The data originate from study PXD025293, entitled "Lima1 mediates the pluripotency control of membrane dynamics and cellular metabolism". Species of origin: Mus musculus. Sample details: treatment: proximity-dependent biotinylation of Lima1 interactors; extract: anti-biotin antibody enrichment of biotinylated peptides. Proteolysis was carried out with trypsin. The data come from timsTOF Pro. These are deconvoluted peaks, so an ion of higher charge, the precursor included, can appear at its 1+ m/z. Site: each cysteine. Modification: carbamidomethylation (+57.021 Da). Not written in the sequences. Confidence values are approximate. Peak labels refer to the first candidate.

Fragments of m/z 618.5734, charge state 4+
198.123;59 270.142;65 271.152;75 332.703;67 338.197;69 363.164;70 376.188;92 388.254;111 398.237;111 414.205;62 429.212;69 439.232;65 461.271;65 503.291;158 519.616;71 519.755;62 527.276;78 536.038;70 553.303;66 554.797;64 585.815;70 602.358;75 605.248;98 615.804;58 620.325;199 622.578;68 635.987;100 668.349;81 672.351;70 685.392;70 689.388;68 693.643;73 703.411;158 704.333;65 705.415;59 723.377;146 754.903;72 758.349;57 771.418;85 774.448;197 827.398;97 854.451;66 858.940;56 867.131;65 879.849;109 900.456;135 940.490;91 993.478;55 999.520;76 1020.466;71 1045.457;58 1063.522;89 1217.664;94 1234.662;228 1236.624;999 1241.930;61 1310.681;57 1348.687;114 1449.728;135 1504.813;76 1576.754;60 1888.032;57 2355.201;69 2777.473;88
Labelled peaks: 388.254 = y3, 414.205 = b7++, 672.351 = y5, 771.418 = y6, 827.398 = b7, 900.456 = y7, 940.490 = b8, 999.520 = y8-CH4SO, 1063.522 = y8, 2355.201 = y19-NH3
Top hit: VDAYHLQLQNLLYEVM(ox)HLQK (0.90)
Mods: oxidation on M16
Intensity explained: 14%
Bonds covered: 7 of 19
Protein's organism: Mus musculus